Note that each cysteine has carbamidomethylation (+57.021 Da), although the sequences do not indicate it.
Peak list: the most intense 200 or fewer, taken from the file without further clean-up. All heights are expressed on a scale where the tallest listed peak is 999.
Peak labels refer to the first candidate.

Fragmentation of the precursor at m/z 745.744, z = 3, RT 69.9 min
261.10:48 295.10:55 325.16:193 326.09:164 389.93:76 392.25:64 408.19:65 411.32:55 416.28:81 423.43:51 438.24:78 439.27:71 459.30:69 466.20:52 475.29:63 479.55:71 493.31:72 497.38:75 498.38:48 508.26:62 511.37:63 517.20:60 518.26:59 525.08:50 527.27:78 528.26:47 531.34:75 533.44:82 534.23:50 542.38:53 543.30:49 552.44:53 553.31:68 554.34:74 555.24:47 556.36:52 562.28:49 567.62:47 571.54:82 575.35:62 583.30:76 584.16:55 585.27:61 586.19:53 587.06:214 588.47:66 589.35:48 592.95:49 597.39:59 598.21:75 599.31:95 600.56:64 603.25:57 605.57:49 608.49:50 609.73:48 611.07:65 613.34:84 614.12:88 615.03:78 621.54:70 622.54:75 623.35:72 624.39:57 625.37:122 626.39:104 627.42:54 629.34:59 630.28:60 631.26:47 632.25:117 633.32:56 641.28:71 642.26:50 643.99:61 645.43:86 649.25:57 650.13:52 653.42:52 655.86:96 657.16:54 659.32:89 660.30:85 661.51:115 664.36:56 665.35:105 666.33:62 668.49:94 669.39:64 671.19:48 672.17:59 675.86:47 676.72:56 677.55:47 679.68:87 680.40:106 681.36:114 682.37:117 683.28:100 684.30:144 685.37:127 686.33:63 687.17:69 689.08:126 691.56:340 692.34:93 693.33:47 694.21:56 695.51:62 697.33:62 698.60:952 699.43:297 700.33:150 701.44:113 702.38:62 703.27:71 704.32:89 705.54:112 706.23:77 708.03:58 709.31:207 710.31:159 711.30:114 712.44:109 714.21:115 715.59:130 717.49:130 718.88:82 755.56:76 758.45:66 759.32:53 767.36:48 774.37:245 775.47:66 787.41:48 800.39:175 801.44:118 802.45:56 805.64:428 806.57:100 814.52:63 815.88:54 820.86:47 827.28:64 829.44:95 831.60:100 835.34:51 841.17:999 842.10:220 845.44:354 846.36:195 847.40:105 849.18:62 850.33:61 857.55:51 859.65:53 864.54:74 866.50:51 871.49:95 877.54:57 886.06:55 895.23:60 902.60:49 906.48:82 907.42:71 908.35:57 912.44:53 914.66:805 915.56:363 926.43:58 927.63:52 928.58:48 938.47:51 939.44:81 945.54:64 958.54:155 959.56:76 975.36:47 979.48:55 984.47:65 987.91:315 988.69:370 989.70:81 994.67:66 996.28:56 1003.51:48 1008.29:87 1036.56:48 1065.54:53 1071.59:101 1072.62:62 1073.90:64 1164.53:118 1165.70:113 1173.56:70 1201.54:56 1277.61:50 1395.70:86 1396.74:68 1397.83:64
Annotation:
841.17	y16++
698.60	y13++
914.66	y17++
805.64	y15++
845.44	y7
691.56	y19+++
987.91	y18++
774.37	y6
709.31	b6-H2O
846.36	y7 iso1
958.54	y8
1164.53	b11
1071.59	y9
659.32	y18+++
1395.70	y13
533.44	b10++
416.28	y3
959.56	y8 iso1
531.34	y4
1396.74	y13 iso1
775.47	y6 iso1
408.19	b3
1072.62	y9 iso1
1065.54	b10
1277.61	b12
261.10	b2
Likeliest peptide: YPFFATLPGAVLLANEDIKR
Estimated probability: 99%
Modified residues: none
Molecular formula: C106H163N25O28
Explained intensity: 31%
Backbone bonds with an ion: 13 of 19
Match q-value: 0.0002
Protein match: DUF7623 domain-containing protein (TCDM_08842, V5BG02)
Location: 40-59
Species: Trypanosoma cruzi
Measured neutral mass: 2234.210 Da
Order not fixed by the main ion series: T6-L7, P8-A10, N15-E16, I18-R20

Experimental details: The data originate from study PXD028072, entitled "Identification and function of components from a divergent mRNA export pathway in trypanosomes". Organism of origin: Trypanosoma cruzi Dm28c. The protein sample was treated with trypsin for digestion. Acquired on LTQ Orbitrap XL ETD. Fragment m/z values are accurate only to about 0.5.